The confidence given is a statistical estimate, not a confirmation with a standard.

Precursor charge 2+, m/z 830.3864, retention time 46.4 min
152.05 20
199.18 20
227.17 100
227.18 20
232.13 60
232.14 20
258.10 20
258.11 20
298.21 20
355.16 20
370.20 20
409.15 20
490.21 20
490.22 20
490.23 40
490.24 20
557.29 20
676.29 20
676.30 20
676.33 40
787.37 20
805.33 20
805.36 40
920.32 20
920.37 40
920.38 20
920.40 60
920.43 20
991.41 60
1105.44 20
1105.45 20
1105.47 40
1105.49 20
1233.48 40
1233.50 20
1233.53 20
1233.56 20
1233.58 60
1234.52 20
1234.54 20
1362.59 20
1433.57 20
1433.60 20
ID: LLAEGANADEADEEGR (almost certain)
PTMs: none
Molecular formula: C66H106N20O30
Monoisotopic mass: 1658.7384 Da
Error: +12.0 ppm
Intensity explained: 34%
Bonds covered: 10 of 15
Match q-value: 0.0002
Protein's organism: Chlamydomonas reinhardtii
Order taken from the database: G5-A6, A11-D12, G15-R16
Fragment assignments:
| m/z | ion |
|---|---|
| 199.18 | a2 |
| 227.17 | b2 |
| 232.14 | y2 |
| 258.11 | internal AEG |
| 298.21 | b3 |
| 490.23 | y4 |
| 676.29 | y6 |
| 805.33 | y7 |
| 920.37 | y8 |
| 991.41 | y9 |
| 1105.44 | y10 |
| 1233.50 | y12 |
| 1433.57 | y14 |

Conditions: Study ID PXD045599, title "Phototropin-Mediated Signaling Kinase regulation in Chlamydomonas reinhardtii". organism=Chlamydomonas reinhardtii. Protein digestion was performed with trypsin. The instrument in this experiment was TripleTOF 5600.